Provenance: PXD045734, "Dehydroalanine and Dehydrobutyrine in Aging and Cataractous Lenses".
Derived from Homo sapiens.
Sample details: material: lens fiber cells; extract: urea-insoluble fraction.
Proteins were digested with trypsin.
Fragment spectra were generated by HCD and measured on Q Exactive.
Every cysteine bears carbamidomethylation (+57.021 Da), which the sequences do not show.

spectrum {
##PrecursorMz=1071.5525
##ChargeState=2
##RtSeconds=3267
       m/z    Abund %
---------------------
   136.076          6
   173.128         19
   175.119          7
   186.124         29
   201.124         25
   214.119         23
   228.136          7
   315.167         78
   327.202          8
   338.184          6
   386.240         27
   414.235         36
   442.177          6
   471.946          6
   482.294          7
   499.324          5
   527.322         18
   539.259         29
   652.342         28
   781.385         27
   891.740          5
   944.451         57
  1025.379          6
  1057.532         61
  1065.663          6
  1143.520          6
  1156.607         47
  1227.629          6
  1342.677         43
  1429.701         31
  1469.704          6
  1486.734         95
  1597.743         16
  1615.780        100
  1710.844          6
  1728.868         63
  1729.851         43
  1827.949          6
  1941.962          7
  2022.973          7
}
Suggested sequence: SLNVLEGSWVLYELSNYR [99%]
Modifications: none | Mass error: +5.2 ppm | Protein: Gamma-crystallin D (CRYGD, P07320) | Location: 123-140 | Taxon: Homo sapiens | Residues the ladder does not order: S1-L2, S15-N16
Peak annotations:
1615.780  y13
1486.734  y12
315.167  b3
1728.868  y14
1057.532  y8
944.451  y7
1156.607  y9
1342.677  y10
414.235  b4
1429.701  y11
539.259  y4
186.124  int. NV-CO
652.342  y5
781.385  y6
386.240  a4
201.124  b2
214.119  int. NV
173.128  a2
527.322  b5
327.202  int. LNV
175.119  y1
228.136  int. LN
1941.962  y16
1469.704  y12-NH3
136.076  Y immonium
1827.949  y15
1710.844  y14-H2O
338.184  y2
499.324  a5